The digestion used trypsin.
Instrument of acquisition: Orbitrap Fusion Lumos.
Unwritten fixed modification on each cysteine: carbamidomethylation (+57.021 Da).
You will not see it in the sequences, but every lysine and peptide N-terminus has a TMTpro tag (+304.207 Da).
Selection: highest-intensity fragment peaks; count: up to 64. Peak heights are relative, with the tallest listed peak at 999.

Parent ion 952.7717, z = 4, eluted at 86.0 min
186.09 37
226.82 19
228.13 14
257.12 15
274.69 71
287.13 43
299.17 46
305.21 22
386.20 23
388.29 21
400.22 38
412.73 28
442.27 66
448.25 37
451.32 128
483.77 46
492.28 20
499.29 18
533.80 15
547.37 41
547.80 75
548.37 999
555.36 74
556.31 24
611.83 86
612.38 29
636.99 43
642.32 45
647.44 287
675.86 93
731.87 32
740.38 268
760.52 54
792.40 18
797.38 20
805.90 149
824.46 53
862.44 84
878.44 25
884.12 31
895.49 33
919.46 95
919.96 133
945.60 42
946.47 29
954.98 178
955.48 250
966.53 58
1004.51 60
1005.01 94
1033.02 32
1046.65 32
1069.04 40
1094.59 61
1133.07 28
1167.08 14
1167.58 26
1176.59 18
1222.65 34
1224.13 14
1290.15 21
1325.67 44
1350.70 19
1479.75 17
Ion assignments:
NA internal 186.09
LN internal 228.13
QQ internal 257.12
y2 2+ 274.69
AQS internal 287.13
LNA internal 299.17
whole tag 305.21
SLNA internal 386.20
AQSL internal 400.22
b5 2+ 412.73
b1 442.27
b6 2+ 448.25
y1 451.32
b7 2+ 483.77
b8 2+ 547.80
y2 548.37
b2 555.36
b9 2+ 611.83
b3 612.38
y3 647.44
b10 2+ 675.86
b11-NH3 2+ 731.87
b11 2+ 740.38
y4 760.52
b12-NH3 2+ 797.38
b12 2+ 805.90
b5 824.46
b13 2+ 862.44
b6 895.49
b14 2+ 919.46
b14 2+ 13C 919.96
y6 945.60
b15-NH3 2+ 946.47
b15 2+ 954.98
b15 2+ 13C 955.48
b7 966.53
b16 2+ 1004.51
b16 2+ 13C 1005.01
b17 2+ 1033.02
y7 1046.65
b8 1094.59
b20-H2O 2+ 1167.08
b20-NH3 2+ 1167.58
b9 1222.65
b21-NH3 2+ 1224.13
b10 1350.70
b11 1479.75
Putative peptide: HIGPDAAQQQEMLNAVGAQSLNALTGQIVPK (firm)
PTMs: only the fixed ones
Molecular formula: C153[13C]14H277N43[15N]4O51S
Precursor error: -0.6 ppm
Cleavages seen: 22 of 30
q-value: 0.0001